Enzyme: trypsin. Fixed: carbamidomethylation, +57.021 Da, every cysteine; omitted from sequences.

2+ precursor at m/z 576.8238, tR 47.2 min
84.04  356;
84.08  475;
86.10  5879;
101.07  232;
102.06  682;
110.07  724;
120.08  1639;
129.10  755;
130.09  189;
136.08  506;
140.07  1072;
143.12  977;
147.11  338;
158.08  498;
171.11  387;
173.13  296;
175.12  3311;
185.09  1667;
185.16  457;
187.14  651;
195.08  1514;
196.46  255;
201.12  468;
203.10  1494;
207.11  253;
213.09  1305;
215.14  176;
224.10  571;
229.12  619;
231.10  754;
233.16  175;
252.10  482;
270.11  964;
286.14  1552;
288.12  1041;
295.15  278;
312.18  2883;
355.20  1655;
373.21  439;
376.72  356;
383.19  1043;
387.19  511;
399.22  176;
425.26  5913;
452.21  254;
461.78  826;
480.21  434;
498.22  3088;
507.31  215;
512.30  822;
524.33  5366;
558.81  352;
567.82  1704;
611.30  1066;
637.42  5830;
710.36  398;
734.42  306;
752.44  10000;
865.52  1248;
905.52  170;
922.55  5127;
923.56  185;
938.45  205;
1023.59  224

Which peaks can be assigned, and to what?
175.12 [y1+]; 312.18 [y2+]; 425.26 [y3+]; 524.33 [y4+]; 637.42 [y5+]; 752.44 [y6+]; 376.72 [y6++]; 865.52 [y7+]; 922.55 [y8+]; 461.78 [y8++]; 1023.59 [y9+]; 512.30 [y9++]; 231.10 [b2+]; 288.12 [b3+]; 295.15 [y2-NH3+]; 507.31 [y4-NH3+]; 905.52 [y8-NH3+]; 213.09 [b2-H2O+]; 270.11 [b3-H2O+]; 383.19 [b4-H2O+]; 498.22 [b5-H2O+]; 611.30 [b6-H2O+]; 710.36 [b7-H2O+]; 102.06 [a1+]; 203.10 [a2+]; 567.82 [parent-H2O++]; 143.12 [GL-CO internal]; 171.11 [GL internal]; 201.12 [LD-CO internal]; 229.12 [LD internal]; 286.14 [GLD internal]; 387.19 [TGLD internal]; 399.22 [GLDL internal]; 84.04 [immonium E-H2O]; 86.10 [immonium L/I]; 110.07 [immonium H]

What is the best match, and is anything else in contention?
ETGLDLVLHR
Confidence: firm